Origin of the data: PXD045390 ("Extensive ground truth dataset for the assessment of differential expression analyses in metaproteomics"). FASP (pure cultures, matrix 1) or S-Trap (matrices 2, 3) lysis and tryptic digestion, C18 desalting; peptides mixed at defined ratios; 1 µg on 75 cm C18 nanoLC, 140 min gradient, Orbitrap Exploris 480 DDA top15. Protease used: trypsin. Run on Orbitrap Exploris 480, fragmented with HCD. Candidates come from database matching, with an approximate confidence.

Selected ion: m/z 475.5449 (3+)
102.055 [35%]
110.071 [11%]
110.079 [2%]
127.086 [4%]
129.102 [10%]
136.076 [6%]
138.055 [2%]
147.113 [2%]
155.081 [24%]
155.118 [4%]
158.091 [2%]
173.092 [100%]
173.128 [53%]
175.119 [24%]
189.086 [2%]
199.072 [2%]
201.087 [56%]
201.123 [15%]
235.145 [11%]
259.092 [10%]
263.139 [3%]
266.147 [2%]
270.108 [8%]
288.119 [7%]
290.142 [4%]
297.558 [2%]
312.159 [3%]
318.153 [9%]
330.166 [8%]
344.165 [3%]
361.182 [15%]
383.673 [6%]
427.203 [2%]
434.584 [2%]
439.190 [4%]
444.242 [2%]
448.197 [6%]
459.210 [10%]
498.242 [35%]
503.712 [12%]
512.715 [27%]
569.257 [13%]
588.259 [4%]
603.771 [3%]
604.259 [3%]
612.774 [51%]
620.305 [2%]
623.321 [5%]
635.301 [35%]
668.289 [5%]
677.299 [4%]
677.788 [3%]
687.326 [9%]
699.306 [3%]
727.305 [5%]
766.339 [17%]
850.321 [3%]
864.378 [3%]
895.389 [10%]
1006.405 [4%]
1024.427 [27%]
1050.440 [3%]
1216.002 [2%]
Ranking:
1. AESIEEMHHADR - 0.99
Molecular formula: C57H89N19O22S
Calculated mass: 1423.6150 Da
Precursor error: -1.5 ppm
Share of listed intensity explained: 82%
Bonds covered: 11 of 11
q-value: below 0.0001
Order taken from the database: none
Assignments: a2 = 173.09, b2 = 201.09, int(SI-CO) = 173.13, y10(2+) = 612.77, y5 = 635.30, y4 = 498.24, imm. E = 102.06, y8 = 1024.43, y8(2+) = 512.72, y1 = 175.12, y6 = 766.34, int(SI) = 201.12, y3 = 361.18, y9(2+) = 569.26, y8-H2O(2+) = 503.71, imm. H = 110.07, int(EE) = 259.09, y7 = 895.39, int(ESIE) = 459.21, y5(2+) = 318.15, int(ESI) = 330.17, b3-H2O = 270.11, b3 = 288.12, y7(2+) = 448.20, y6(2+) = 383.67, y11-H2O(2+) = 668.29, y11(2+) = 677.30, y7-H2O(2+) = 439.19, y2 = 290.14, y8-H2O = 1006.41, y10-H2O(2+) = 603.77, y10-NH3(2+) = 604.26, y1-NH3 = 158.09